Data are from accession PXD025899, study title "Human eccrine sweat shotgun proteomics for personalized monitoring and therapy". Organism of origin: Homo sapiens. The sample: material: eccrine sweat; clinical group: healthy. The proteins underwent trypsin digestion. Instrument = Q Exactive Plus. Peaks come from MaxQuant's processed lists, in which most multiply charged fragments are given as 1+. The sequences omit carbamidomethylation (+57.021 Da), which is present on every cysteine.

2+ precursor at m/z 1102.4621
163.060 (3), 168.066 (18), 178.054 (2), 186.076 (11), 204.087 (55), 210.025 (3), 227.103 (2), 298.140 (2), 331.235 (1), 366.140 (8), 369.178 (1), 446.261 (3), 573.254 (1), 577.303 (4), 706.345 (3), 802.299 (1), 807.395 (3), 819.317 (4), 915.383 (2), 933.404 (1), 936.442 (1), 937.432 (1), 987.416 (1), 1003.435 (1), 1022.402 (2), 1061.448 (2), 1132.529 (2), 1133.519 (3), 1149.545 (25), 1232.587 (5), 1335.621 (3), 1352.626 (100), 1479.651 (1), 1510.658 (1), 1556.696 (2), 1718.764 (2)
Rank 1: VN[Glycan:HexNAc2Hex4]ETEMDIAK
Reliability: 90%
Modifications: an N-glycan of composition HexNAc2Hex4 on N2
Monoisotopic mass: 2202.9084 Da
Precursor error: +0.6 ppm
Explained intensity: 86%
Bond coverage: 7 of 9
Stretches of unproven order: V1-N2, I8-A9
Assigned peaks:
ion	m/z
y3	331.235
y4	446.261
y5	577.303
y6	706.345
y7	807.395
y8	936.442
b5	573.254
b7	819.317
b9	1003.435
b7-NH3	802.299
b8-NH3	915.383
oxonium HexNAc-2H2O	168.066
oxonium HexNAc-H2O	186.076
oxonium HexNAc	204.087
oxonium HexHexNAc	366.140
Y0	1149.545
Y1	1352.626